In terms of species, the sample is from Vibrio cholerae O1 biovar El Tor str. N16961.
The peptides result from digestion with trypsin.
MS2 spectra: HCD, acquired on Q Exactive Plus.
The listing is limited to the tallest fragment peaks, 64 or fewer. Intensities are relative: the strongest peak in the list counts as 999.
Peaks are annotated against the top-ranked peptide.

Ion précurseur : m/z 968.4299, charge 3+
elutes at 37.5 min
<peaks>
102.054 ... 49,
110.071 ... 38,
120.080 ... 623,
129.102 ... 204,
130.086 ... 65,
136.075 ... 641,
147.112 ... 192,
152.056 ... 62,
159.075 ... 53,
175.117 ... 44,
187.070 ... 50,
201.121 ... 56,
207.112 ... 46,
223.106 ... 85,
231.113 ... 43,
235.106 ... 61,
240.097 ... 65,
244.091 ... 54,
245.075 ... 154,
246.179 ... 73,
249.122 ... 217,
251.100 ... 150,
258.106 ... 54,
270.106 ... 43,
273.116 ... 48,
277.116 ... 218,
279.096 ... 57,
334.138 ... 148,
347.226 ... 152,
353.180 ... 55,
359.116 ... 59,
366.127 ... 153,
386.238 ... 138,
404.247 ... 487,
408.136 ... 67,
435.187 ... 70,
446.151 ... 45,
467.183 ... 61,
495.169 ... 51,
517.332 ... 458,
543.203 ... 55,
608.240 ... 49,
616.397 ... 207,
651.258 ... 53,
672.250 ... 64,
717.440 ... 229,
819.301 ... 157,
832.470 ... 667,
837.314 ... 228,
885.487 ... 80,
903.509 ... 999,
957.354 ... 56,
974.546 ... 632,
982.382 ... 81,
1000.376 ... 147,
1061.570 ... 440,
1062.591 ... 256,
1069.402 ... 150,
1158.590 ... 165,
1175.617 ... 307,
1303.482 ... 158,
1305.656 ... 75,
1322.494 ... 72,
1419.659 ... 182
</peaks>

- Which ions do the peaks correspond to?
  102.05 immonium E; 120.08 immonium F; 129.10 y1-H2O+; 130.09 y1-NH3+; 136.08 immonium Y; 147.11 y1+; 159.08 internal GT; 187.07 internal EG; 201.12 internal TV; 207.11 internal SF-CO; 223.11 internal YS-CO; 235.11 internal SF; 244.09 internal EN; 245.08 internal DE; 246.18 y2+; 249.12 a2+; 251.10 internal YS; 258.11 internal AAD; 273.12 internal NSA; 277.12 b2+; 279.10 internal YD; 334.14 b3+; 347.23 y3+; 359.12 internal DEN; 366.13 internal SYD; 386.24 y4-H2O+; 404.25 y4+; 408.14 internal YDE; 435.19 b4+; 446.15 internal DENS; 495.17 internal SYDE; 517.33 y5+; 616.40 y6+; 651.26 b6+; 717.44 y7+; 819.30 b8-H2O+; 832.47 y8+; 837.31 b8+; 885.49 y9-H2O+; 903.51 y9+; 974.55 y10+; 982.38 b9-H2O+; 1000.38 b9+; 1061.57 y11+; 1069.40 b10-H2O+; 1158.59 y12-NH3+; 1175.62 y12+

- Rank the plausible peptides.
  FEGTTDGEYSFSYDENSAADTVLGTVK (very strong, 99%)

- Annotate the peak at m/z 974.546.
  The ion y10+ accounts for m/z 974.546: the last 10 residues (AADTVLGTVK), charge 1+.

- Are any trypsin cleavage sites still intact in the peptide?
  It has none.

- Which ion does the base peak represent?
  The signal at m/z 903.509 corresponds to y9+, namely the last 9 residues (ADTVLGTVK), charge 1+.

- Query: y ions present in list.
  y1, y2, y3, y4, y5, y6, y7, y8, y9, y10, y11 and y12.